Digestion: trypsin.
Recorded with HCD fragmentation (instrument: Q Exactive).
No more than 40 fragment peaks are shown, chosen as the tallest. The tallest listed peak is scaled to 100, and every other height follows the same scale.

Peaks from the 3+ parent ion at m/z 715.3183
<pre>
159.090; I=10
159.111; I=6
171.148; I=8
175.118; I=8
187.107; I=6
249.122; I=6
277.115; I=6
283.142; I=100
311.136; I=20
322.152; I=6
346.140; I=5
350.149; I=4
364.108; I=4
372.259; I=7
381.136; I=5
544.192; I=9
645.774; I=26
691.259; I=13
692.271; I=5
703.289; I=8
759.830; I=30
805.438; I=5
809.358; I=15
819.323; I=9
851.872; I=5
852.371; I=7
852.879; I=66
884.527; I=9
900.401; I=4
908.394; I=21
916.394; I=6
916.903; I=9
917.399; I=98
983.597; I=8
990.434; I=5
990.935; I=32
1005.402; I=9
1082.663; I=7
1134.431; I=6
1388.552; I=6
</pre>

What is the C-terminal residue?
Arginine [R].

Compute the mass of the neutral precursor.
The expression (m/z − 1.00728) × 3 evaluates to 2142.933 Da.

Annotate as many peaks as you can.
a2 283.142
y14++ 917.399
y13++ 852.879
y15++ 990.935
y11++ 759.830
y9++ 645.774
y14-H2O++ 908.394
b2 311.136
y12++ 809.358
y5 691.259
Imm-W 159.090
y4 544.192
y6 819.323
y7 1005.402
y1 175.118
y10++ 703.289
internal SV 187.107
internal FE 277.115
y8 1134.431
internal SV-CO 159.111
internal FE-CO 249.122
y10-NH3 1388.552
y3 381.136
y5++ 346.140
y3-NH3 364.108

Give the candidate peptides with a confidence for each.
1. YFESVLDREWQFYCCR (99%)

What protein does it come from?
Dermatopontin (DPT, Q07507), residues 119 to 134.